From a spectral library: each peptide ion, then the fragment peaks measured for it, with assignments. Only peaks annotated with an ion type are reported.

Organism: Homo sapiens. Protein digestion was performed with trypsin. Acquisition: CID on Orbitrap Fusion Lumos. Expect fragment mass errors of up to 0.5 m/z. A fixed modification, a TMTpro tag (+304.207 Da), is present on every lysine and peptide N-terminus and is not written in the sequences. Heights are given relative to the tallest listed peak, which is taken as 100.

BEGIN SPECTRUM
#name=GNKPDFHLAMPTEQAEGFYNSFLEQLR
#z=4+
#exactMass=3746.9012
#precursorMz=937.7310
545.36 : 32% <y(4)>
561.06 : 42% <b(5)^2>
658.50 : 29% <y(5)>
805.50 : 26% <y(6)>
892.53 : 43% <y(7)>
893.61 : 28% <y(7) 13C>
915.14 : 100% <b(19)^3 or y(23)^3>
1006.64 : 53% <y(8)>
1007.67 : 39% <y(8) 13C>
1169.60 : 50% <y(9)>
1316.60 : 24% <y(10)>
1373.64 : 29% <y(11)>
END SPECTRUM
Confidence in the match: 0.99

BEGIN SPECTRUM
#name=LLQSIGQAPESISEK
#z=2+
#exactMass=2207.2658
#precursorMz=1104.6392
390.32 : 26% <a(1)>
418.37 : 74% <b(1)>
451.38 : 53% <y(1)>
659.53 : 34% <b(3)>
667.45 : 54% <y(3)>
668.52 : 31% <y(3) 13C>
841.61 : 40% <b(5)-18>
859.54 : 37% <b(5)>
867.54 : 29% <y(5)>
1016.69 : 29% <a(7)>
1044.56 : 100% <b(7)>
1093.58 : 92% <y(7)>
1095.95 : 81% <precursor-18^2>
1115.71 : 30% <b(8)>
1164.73 : 43% <y(8)>
1349.72 : 63% <y(10)>
END SPECTRUM
Confidence in the match: 0.99

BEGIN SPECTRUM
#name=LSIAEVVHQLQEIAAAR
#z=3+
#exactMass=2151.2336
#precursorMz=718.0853
388.35 : 12% <y(4)>
501.44 : 17% <y(5)>
568.90 : 53% <y(10)^2>
577.61 : 44% <b(8)^2>
600.53 : 13% <b(3)-18>
618.56 : 30% <y(11)^2>
630.40 : 17% <y(6)>
641.60 : 84% <b(9)^2>
668.25 : 18% <y(12)^2>
689.50 : 17% <b(4)>
690.51 : 9% <b(4) 13C>
698.15 : 42% <b(10)^2>
758.54 : 44% <y(7)>
759.49 : 14% <y(7) 13C>
762.19 : 18% <b(11)^2>
817.67 : 7% <b(12)-18^2>
818.55 : 59% <b(5)>
819.58 : 16% <b(5) 13C>
826.65 : 33% <b(12)^2>
868.11 : 7% <y(16)^2>
871.55 : 69% <y(8)>
872.54 : 20% <y(8) 13C>
883.19 : 21% <b(13)^2>
917.60 : 45% <b(6)>
954.22 : 15% <b(15)^2>
981.59 : 8% <y(9)-18>
982.55 : 13% <y(9)-17>
989.86 : 12% <b(16)^2>
999.53 : 100% <y(9)>
1000.57 : 23% <y(9) 13C>
1016.65 : 70% <b(7)>
1017.66 : 22% <b(7) 13C>
1136.64 : 44% <y(10)>
1137.59 : 18% <y(10) 13C>
1235.67 : 8% <y(11)>
END SPECTRUM
Confidence in the match: 0.99